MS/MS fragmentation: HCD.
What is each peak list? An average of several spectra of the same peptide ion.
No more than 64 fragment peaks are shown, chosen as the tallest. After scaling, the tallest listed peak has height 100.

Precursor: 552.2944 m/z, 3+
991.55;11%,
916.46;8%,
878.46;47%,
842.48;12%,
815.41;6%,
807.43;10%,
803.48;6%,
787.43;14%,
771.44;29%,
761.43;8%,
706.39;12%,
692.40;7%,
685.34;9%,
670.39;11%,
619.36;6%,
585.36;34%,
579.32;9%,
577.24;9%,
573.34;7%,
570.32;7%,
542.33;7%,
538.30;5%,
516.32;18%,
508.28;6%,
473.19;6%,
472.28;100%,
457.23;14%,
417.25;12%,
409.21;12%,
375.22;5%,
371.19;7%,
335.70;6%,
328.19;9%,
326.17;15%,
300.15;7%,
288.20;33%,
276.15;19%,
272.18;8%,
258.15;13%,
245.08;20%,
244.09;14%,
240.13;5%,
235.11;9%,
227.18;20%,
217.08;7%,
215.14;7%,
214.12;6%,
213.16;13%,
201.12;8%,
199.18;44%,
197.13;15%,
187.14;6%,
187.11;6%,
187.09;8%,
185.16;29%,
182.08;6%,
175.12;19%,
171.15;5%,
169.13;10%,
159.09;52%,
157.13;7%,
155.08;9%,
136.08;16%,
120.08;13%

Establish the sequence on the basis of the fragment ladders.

The neutral mass calculated from the precursor m/z 552.2944 and charge 3+ is 1653.861 Da.

y ladder, starting at 19.018 for water plus a proton, read from the C-terminus:
y2 276.15: +257.13 = a gap, perhaps A + W, or E + K, or R + T
y3 375.22: +99.07 = V
y4 472.28: +97.06 = P
y5 585.36: +113.08 = L/I
y6 771.44: +186.08 = W
y7 842.48: +71.04 = A
Mass difference, last y ion to MH+: 812.39 = a stretch of undetermined residues

Stepping through the b ions from the N-terminus, beginning from a proton (1.007):
b2 213.16: +212.15 = a gap, perhaps L/I + V
b3 328.19: +115.03 = D
b4 457.23: +129.04 = E
b5 570.32: +113.09 = L/I
b6 685.34: +115.02 = D

From b 685.34, y 842.48 and the neutral mass: 128.06 = Q

Partial sequence: <gap 212.15>DELDQAWLPV<gap 257.13>. L is written for L/I.

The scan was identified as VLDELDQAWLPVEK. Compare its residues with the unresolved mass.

- VL: calculated 212.152, observed 212.15
- EK: calculated 257.138, observed 257.13
The peptide's calculated mass is 1653.861 Da.

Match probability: 99%
Peak annotations:
472.28	y4
159.09	imm(W)
585.36	y5
771.44	y6
185.16	a2
276.15	y2
326.17	int. PVE
457.23	b4
258.15	y2-H2O
213.16	b2
842.48	y7
328.19	b3
685.34	b6
570.32	b5
542.33	a5
473.19	int. DELD
375.22	y3